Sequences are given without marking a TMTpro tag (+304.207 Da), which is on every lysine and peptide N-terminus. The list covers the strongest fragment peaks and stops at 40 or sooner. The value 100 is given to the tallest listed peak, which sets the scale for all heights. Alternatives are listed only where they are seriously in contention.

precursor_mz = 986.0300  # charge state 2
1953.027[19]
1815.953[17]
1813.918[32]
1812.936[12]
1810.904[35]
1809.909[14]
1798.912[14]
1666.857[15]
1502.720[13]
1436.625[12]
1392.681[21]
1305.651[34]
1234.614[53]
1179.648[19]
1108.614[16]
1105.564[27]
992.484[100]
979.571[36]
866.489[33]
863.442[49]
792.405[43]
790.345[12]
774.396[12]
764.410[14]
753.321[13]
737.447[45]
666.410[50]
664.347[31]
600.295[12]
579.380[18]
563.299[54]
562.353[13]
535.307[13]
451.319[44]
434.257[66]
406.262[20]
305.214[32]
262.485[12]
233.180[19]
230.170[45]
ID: EETQAELEASQK [99%]
Modified residues: only the fixed ones; Formula: C71[13C]14H141N17[15N]4O31; Precursor error: +0.1 ppm; Share of listed intensity explained: 75%; Protein: Myosin-4 (Myh4, Q5SX39); Position in protein: 1465-1476; Precursor neutral mass: 1970.045 Da; Cleavage: one end was not made by the enzyme
Marked peaks: 992.48 is b6, 434.26 is b1, 563.30 is b2, 1234.61 is b8, 666.41 is y3, 863.44 is b5, 737.45 is y4, 451.32 is y1, 792.41 is b4, 979.57 is y6, 1305.65 is b9, 866.49 is y5, 305.21 is whole tag, 664.35 is b3, 1105.56 is b7, 1392.68 is b10, 406.26 is a1, 1179.65 is y8, 579.38 is y2, 1108.61 is y7, 764.41 is a4, 562.35 is y2-NH3, 1502.72 is b11-H2O, 535.31 is a2, 774.40 is b4-H2O

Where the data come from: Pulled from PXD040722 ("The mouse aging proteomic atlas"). The sample material stems from Mus musculus. Experimental condition: strain: C57BL/6J; genotype: wild type; mixed in run: ages 6, 15, 24 and 30 months. Proteolysis: trypsin. Source instrument: Orbitrap Fusion Lumos.